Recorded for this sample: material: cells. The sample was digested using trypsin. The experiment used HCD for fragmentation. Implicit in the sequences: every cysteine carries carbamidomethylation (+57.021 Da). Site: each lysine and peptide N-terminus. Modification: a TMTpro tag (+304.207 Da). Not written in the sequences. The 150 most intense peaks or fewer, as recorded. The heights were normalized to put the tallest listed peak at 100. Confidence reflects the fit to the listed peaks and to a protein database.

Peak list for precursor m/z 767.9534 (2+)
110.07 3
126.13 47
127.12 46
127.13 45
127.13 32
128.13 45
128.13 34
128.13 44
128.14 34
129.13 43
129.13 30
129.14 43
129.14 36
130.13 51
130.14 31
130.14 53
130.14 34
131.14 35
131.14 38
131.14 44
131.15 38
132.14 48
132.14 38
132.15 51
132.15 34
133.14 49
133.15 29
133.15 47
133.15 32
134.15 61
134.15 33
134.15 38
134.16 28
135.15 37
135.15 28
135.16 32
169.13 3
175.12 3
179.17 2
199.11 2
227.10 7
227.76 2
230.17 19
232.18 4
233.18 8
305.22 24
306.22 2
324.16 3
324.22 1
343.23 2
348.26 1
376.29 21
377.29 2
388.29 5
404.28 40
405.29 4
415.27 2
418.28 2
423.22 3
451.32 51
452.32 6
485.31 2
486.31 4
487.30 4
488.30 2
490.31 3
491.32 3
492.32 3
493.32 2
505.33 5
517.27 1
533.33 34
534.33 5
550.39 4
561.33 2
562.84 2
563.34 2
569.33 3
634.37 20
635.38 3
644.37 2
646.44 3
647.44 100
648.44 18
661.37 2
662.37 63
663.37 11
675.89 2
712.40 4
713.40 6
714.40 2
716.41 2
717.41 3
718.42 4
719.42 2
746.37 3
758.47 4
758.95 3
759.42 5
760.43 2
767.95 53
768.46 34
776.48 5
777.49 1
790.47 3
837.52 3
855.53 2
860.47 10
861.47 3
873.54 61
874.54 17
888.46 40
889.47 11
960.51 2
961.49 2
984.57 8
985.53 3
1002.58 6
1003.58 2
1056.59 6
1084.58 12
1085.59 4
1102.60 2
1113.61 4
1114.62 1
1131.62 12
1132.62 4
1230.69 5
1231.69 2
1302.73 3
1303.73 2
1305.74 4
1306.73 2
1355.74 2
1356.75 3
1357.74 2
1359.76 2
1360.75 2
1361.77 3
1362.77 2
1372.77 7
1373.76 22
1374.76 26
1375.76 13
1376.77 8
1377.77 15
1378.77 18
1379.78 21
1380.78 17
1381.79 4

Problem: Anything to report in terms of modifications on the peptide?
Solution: No reportable modification.

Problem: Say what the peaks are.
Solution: y1 +K (451.32), y2 +V (550.39), y3 +P (647.44), y4 +E (776.48), y5 +P (873.54), y6 +E (1002.58), y7 +E (1131.62), b1 +V (404.28), b2 +E (533.33), b3 +E (662.37), b4 +P (759.42), b5 +E (888.46), b7 +PV (1084.58), y4-H2O (758.47), y5-H2O (855.53), y6-H2O (984.57), y7-H2O (1113.61), a1 (376.29), a2 (505.33), a3 (634.37), a5 (860.47), a7 (1056.59), precursor-H2O²⁺ (758.95), precursor²⁺ (767.95), internal EP-CO (199.11), internal EP (227.10), internal PEP (324.16), internal PEPV (423.22), tag ion (305.22), reporter (126.13), reporter (127.12), reporter (127.13), reporter (127.13), reporter (128.13), reporter (128.13), reporter (128.13), reporter (128.14), reporter (129.13), reporter (129.13), reporter (129.14), reporter (129.14), reporter (130.13), reporter (130.14), reporter (130.14), reporter (130.14), reporter (131.14), reporter (131.14), reporter (131.14), reporter (131.15), reporter (132.14), reporter (132.14), reporter (132.15), reporter (132.15), reporter (133.14), reporter (133.15), reporter (133.15), reporter (133.15), reporter (134.15), reporter (134.15), reporter (134.15), reporter (134.16), reporter (135.15), reporter (135.15), reporter (135.16), tag ion 13C (306.22), a1 13C (377.29), b1 13C (405.29), y1 13C (452.32), b2 13C (534.33), a3 13C (635.38), y3 13C (648.44), b3 13C (663.37), b4 13C (760.43), precursor²⁺ 13C (768.46), y4 13C (777.49), a5 13C (861.47), y5 13C (874.54), b5 13C (889.47), y6 13C (1003.58), b7 13C (1085.59), y7-H2O 13C (1114.62), y7 13C (1132.62)

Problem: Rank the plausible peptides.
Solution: VEEPEPVK
P(correct): 99%

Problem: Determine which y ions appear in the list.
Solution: y1, y2, y3, y4, y5, y6 and y7.